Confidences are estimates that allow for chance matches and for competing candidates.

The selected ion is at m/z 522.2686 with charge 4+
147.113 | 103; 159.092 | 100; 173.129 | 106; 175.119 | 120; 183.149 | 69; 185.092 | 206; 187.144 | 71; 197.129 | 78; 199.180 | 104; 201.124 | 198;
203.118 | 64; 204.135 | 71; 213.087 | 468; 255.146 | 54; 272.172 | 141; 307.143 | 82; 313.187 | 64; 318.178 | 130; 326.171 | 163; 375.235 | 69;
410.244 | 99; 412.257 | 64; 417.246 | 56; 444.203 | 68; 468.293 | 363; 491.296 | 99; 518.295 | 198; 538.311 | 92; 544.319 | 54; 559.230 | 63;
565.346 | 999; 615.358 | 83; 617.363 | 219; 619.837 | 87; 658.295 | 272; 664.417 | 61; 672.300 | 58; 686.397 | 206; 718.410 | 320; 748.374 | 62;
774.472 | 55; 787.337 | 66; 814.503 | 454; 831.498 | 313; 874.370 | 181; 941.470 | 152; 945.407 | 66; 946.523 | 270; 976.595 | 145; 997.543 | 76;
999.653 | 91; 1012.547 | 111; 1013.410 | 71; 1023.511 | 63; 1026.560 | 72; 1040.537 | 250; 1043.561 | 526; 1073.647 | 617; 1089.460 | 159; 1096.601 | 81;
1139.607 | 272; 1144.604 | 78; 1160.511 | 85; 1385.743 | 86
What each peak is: imm. W at 159.092, y1 at 175.119, y2-17 at 255.146, y2 at 272.172, internal PSK at 313.187, internal PPSK at 410.244, internal PSKV at 412.257, y4 at 468.293, y5 at 565.346, y6 at 664.417, y9 at 976.595, b8 at 1013.410, y10 at 1073.647
Candidate: WLHNMTDDPPSKVPPVPR
Certainty: 0.90
Molecular formula: C94H144N26O26S | Theoretical neutral mass: 2085.0466 Da | Precursor mass error: -0.6 ppm | Backbone bonds with an ion: 7 of 17 | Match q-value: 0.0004 | Taxon: Nematostella vectensis

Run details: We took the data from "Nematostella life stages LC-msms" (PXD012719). Source organism: Nematostella vectensis. Digestion was done with trypsin. Tandem mass spectra were obtained on Q Exactive. The software merged each recognised isotope cluster into one peak at charge 1.